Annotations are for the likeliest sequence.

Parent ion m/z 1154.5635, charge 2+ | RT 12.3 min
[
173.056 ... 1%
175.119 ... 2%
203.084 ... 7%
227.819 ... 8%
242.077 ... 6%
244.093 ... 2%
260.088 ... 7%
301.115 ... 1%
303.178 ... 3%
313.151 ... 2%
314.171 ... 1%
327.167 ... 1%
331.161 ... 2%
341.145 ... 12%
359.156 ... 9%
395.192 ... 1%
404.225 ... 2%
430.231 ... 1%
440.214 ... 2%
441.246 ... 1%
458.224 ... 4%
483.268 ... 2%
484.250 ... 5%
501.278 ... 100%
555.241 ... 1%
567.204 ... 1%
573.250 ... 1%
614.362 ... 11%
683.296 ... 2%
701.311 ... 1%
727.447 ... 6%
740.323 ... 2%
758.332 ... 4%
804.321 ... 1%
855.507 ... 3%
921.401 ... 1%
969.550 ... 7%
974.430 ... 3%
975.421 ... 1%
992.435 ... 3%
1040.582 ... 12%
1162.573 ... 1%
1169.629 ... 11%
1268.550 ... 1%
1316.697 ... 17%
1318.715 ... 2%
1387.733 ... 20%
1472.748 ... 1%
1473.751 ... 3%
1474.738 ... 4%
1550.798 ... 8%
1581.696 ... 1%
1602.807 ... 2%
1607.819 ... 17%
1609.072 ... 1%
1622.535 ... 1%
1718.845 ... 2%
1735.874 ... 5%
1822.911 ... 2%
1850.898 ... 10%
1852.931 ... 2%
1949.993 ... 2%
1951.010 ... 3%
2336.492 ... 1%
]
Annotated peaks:
175.119	y1 +R
303.178	y3 +GA
404.225	y4 +T
501.278	y5 +P
614.362	y6 +I
727.447	y7 +L
855.507	y8 +Q
969.550	y9 +N
1040.582	y10 +A
1169.629	y11 +E
1316.697	y12 +F
1387.733	y13 +A
1550.798	y14 +Y
1607.819	y15 +G
1735.874	y16 +Q
1850.898	y17 +D
173.056	b2 +DG
260.088	b3 +S
359.156	b4 +V
458.224	b5 +V
573.250	b6 +D
701.311	b7 +Q
758.332	b8 +G
921.401	b9 +Y
992.435	b10 +A
1268.550	b12 +FE
1581.696	b15 +ANQ
483.268	y5-H2O
484.250	y5-NH3
1718.845	y16-NH3
242.077	b3-H2O
341.145	b4-H2O
440.214	b5-H2O
555.241	b6-H2O
683.296	b7-H2O
740.323	b8-H2O
974.430	b10-H2O
331.161	a4
430.231	a5
244.093	int DQ
301.115	int DQG
314.171	int VVD
327.167	int PTGA
Possible peptides:
- DGSVVDQGYAFEANQLIPTGAR [99%]
Molecular formula: C100H154N28O35; Intensity explained: 86%; Cleavages seen: 19 of 21; Precursor neutral mass: 2307.112 Da; Order taken from the database: D1-G2, G20-A21

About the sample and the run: Digestion of the proteins employed trypsin. Instrument = Orbitrap Exploris 240.